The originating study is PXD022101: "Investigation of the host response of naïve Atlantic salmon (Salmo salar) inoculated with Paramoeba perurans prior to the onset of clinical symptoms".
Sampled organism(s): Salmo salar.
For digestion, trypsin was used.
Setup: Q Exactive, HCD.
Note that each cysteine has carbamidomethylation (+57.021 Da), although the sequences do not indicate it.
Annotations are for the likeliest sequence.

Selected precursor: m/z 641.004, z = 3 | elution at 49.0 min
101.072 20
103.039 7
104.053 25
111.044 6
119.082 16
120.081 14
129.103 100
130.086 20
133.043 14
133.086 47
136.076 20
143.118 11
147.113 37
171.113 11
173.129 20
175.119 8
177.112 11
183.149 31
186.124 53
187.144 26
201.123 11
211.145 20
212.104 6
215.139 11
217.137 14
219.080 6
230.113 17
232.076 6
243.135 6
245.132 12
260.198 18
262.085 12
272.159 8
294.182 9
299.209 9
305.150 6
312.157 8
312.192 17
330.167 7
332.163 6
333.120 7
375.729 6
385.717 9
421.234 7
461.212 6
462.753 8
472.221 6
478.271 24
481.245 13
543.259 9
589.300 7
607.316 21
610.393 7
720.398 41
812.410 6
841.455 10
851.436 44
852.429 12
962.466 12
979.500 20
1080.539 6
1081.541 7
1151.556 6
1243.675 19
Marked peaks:
imm Q	101.072
imm M	104.053
y1-H2O	129.103
y1-NH3	130.086
imm C(cam)	133.043
a2	143.118
y1	147.113
b2	171.113
y2	260.198
int(PIT-H2O)	294.182
b3	299.209
int(LES-H2O)	312.157
int(PIT)	312.192
int(LES)	330.167
int(SMI)	332.163
b7++	385.717
b8++	421.234
b9-H2O++	462.753
int(PITC)	472.221
y4	478.271
y8-H2O++	481.245
int(PITCA)	543.259
y5-H2O	589.300
y5	607.316
b6	610.393
y6	720.398
b8	841.455
y7	851.436
y8-NH3	962.466
y8	979.500
y9	1080.539
y9 iso1	1081.541
Peptide candidates:
1) IGKPITCATQMLESMIK (99%)
PTMs: only the fixed ones; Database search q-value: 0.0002; From protein: Pyruvate kinase (pk, B5DGU1); Protein positions: 319-335; Organism: Salmo salar; Neutral mass: 1919.990 Da